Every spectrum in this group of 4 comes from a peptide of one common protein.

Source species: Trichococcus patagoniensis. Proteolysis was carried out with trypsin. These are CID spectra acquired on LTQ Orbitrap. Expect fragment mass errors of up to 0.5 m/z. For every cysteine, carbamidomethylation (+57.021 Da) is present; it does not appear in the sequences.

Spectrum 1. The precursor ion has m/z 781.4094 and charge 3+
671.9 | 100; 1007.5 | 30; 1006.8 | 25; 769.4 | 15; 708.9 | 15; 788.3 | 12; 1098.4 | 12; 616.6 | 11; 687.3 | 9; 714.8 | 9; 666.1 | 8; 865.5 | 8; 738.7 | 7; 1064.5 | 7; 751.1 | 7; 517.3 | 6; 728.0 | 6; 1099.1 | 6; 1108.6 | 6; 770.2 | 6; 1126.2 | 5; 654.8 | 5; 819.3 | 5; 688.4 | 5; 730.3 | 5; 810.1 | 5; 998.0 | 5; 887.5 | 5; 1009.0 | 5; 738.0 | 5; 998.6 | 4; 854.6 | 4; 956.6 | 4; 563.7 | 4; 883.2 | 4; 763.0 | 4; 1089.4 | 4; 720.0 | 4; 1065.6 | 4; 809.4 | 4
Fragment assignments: 517.3 y(4), 616.6 y(5), 687.3 y(6), 788.3 y(7), 887.5 y(8), 751.1 y(14) 2+, 865.5 y(16) 2+, 1007.5 y(18) 2+, 671.9 y(18) 3+, 714.8 y(19) 3+, 563.7 b(10) 2+, 688.4 y(6) M+1
Top candidate: EAEPWNDKGVEAEVTAVLTRK, 0.99

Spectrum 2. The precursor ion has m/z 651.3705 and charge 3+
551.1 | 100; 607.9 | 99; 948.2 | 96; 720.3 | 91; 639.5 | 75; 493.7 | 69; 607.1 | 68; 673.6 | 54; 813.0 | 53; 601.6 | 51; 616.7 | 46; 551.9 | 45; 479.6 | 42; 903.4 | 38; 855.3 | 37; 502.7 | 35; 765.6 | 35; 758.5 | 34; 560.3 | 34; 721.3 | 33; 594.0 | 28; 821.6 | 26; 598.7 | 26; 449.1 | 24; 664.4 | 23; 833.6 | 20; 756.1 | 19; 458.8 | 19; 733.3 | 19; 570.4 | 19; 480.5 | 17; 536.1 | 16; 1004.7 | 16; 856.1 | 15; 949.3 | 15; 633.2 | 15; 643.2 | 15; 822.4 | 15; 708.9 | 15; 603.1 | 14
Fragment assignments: 536.1 y(4), 607.1 y(5), 720.3 y(6), 833.6 y(7), 948.2 y(8), 601.6 y(11) 2+, 758.5 y(14) 2+, 855.3 y(16) 2+, 502.7 b(10) 2+, 560.3 b(11) 2+, 616.7 b(12) 2+, 673.6 b(13) 2+, 449.1 b(13) 3+, 708.9 b(14) 2+, 765.6 b(15) 2+, 821.6 b(16) 2+, 903.4 b(17) 2+, 664.4 b(13)-H2O 2+, 721.3 y(6) M+1, 949.3 y(8) M+1
Top candidate: EIGHKDAPGVDILAILYK, 0.99

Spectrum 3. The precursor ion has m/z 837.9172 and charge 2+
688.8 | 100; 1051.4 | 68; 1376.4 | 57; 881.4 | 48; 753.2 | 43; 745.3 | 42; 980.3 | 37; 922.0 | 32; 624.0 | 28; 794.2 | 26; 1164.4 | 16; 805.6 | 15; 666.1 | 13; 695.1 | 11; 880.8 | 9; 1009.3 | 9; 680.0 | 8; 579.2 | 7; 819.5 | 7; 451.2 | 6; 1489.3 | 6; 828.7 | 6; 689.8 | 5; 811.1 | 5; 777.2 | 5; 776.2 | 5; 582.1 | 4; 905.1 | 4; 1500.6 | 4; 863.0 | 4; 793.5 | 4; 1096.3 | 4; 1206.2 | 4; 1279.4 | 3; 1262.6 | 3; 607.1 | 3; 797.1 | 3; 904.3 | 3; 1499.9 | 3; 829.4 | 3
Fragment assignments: 451.2 y(3), 579.2 y(4), 666.1 y(5), 753.2 y(6), 881.4 y(7), 980.3 y(8), 1051.4 y(9), 1164.4 y(10), 1279.4 y(11), 1376.4 y(12), 688.8 y(12) 2+, 745.3 y(13) 2+, 624.0 b(6), 695.1 b(7), 794.2 b(8), 1009.3 b(10), 1096.3 b(11), 1500.6 b(14), 1262.6 y(11)-NH3, 680.0 y(12)-H2O 2+, 607.1 b(6)-NH3, 776.2 b(8)-H2O, 777.2 b(8)-NH3, 904.3 b(9)-H2O, 828.7 parent-H2O 2+
Top candidate: GQLPDIAVQSSQM(ox)ER, 0.99

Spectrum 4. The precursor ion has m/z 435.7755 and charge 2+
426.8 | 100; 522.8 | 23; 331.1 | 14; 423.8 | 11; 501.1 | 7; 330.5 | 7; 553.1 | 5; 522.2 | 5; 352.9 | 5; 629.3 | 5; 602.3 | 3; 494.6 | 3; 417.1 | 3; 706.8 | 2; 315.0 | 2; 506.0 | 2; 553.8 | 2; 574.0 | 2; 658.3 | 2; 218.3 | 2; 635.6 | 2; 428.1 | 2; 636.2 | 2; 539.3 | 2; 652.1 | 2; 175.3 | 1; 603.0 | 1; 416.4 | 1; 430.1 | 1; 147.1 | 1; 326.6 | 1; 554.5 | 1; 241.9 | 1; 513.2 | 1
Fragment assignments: 331.1 y(3), 501.1 y(5), 629.3 y(6), 352.9 b(3)-NH3, 522.2 b(5)-H2O, 426.8 parent-H2O 2+
Top candidate: QLQAVLAK, 0.99

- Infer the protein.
  Ribonuclease R (rnr, A0A2T5IN73).

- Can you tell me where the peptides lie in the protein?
  EAEPWNDKGVEAEVTAVLTRK (119-139), EIGHKDAPGVDILAILYK (214-231), QLQAVLAK (521-528), GQLPDIAVQSSQMER (603-617).

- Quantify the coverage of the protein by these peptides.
  The covered part amounts to 62 of 788 residues (8%).